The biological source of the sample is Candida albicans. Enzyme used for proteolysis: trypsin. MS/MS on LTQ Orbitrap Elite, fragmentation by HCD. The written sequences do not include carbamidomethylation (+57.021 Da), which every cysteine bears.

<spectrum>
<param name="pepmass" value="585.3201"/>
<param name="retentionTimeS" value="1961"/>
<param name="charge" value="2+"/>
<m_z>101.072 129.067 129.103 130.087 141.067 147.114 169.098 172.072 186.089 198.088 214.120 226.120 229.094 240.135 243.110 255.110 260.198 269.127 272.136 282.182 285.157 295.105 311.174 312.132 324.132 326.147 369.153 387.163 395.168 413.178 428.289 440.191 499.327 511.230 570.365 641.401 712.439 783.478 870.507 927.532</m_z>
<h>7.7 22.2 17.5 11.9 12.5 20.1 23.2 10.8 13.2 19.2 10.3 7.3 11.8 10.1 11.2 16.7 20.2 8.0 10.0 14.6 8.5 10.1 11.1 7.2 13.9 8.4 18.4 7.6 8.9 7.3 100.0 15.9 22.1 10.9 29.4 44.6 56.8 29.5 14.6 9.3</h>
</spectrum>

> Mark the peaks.
147.11	y1
260.20	y2
428.29	y4
499.33	y5
570.37	y6
641.40	y7
712.44	y8
783.48	y9
870.51	y10
927.53	y11
129.07	b2
186.09	b3
243.11	b4
387.16	b6
129.10	y1-H2O
130.09	y1-NH3
369.15	b6-H2O
440.19	b7-H2O
511.23	b8-H2O
101.07	a2
169.10	int. AP
172.07	int. GGG
214.12	int. AAA
229.09	int. GGGG
240.14	int. AAP
282.18	int. PAI
285.16	int. AAAA
311.17	int. AAAP

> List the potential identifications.
AGGGGSAAAAAPAIK (0.99)